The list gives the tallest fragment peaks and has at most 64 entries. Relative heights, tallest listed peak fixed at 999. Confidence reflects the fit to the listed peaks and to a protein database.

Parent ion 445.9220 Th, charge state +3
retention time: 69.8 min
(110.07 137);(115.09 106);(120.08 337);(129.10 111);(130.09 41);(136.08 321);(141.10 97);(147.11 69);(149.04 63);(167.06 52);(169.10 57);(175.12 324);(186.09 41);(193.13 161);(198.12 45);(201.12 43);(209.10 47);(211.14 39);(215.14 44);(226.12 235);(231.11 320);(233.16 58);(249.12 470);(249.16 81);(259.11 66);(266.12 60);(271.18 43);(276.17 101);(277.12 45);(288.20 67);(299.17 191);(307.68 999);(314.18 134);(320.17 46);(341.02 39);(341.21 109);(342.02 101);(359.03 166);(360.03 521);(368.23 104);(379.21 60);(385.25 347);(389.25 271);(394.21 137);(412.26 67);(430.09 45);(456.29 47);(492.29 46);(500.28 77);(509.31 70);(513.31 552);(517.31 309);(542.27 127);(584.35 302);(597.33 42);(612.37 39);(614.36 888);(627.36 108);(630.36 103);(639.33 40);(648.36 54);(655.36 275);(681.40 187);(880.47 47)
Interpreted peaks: {"y1": 175.12, "y2": 288.20, "y3": 385.25, "y3++": 193.13, "y4": 456.29, "y5": 513.31, "y6": 584.35, "y7": 681.40, "y7++": 341.21, "b5": 542.27, "b6": 655.36, "b9": 880.47, "y2-NH3": 271.18, "y3-NH3": 368.23, "a2": 249.16, "a6": 627.36, "PAG internal": 226.12, "AHG internal": 266.12, "LAHG internal": 379.21, "PAGAP internal": 394.21, "imm. H": 110.07, "imm. Y": 136.08}
Matches: {"YLAHGLPAGAPLR": "near certain"}
Mods: none | Molecular formula: C62H98N18O15 | Species: Mus musculus | Observed mass: 1334.744 Da | Stretches of unproven order: Y1-G5

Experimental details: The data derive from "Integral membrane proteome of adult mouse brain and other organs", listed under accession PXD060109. The sample under study is from Mus musculus. Experimental condition: genotype: wild type; material: skeletal muscle; extract: integral membrane fraction (carbonate-extracted); time: adult. The sample was digested using trypsin.